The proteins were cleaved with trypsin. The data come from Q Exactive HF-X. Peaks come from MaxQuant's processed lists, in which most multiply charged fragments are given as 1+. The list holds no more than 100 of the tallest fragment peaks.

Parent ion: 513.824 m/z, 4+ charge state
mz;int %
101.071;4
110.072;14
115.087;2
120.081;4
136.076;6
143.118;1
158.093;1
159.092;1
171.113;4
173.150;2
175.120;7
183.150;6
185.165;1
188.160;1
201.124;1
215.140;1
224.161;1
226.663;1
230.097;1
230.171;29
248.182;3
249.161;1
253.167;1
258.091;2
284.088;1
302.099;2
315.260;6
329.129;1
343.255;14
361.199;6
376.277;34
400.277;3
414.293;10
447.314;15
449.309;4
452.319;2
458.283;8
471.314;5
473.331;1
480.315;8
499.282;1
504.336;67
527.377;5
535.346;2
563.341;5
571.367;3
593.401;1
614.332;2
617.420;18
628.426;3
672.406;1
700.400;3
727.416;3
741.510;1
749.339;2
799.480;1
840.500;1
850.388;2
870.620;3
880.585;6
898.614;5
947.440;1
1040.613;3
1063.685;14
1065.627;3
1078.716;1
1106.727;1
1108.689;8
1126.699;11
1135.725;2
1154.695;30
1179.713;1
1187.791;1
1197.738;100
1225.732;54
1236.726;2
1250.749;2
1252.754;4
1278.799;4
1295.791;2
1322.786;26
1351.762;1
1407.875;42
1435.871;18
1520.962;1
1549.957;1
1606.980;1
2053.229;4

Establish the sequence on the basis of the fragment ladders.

Neutral mass 2051.267 Da (precursor m/z 513.824, 4+).

With water plus a proton (19.018) as the starting point, the y ladder from the C-terminus reads:
y1 376.277: +357.259 = K(+229.16)
y2 447.314: +71.037 = A
y3 504.336: +57.022 = G
y4 617.420: +113.084 = L/I
Difference between MH+ and the last y ion: 1434.85 = a stretch of undetermined residues

Reading from the N-terminal end, the b series starts at a proton (1.007):
b1 343.255: +342.248 = L/I with the terminal +229.16
b2 414.293: +71.038 = A
b3 527.377: +113.084 = L/I
b4 628.426: +101.049 = T
b5 741.510: +113.084 = L/I
b 1154.695: +413.185 = a stretch of undetermined residues
b 1225.732: +71.037 = A
b 1322.786: +97.054 = P
b 1435.871: +113.085 = L/I

Reading, N- to C-terminus: [TMT6plex]-LALTL<gap 413.185>APLLGAK[TMT6plex] (unresolved stretches are given as masses). Each L may be isoleucine.

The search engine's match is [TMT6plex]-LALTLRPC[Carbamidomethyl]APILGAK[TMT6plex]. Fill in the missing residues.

413.185: RPC[Carbamidomethyl], 413.185 by calculation
The whole peptide comes to 2051.269 Da, against 2051.267 measured.

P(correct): 99%
Peaks accounted for: 143.118 is LG-CO internal; 171.113 is LG internal; 215.140 is LT internal; 224.161 is y2++; 230.097 is PC[Carbamidomethyl]-CO internal; 230.171 is tag ion; 258.091 is PC[Carbamidomethyl] internal; 315.260 is a1; 329.129 is PC[Carbamidomethyl]A internal; 343.255 is b1; 376.277 is y1; 414.293 is b2; 447.314 is y2; 449.309 is b6++; 504.336 is y3; 527.377 is b3; 617.420 is y4; 628.426 is b4; 741.510 is b5; 880.585 is b6-NH3; 1126.699 is a8; 1154.695 is b8; 1197.738 is a9; 1225.732 is b9; 1322.786 is b10; 1407.875 is a11; 1435.871 is b11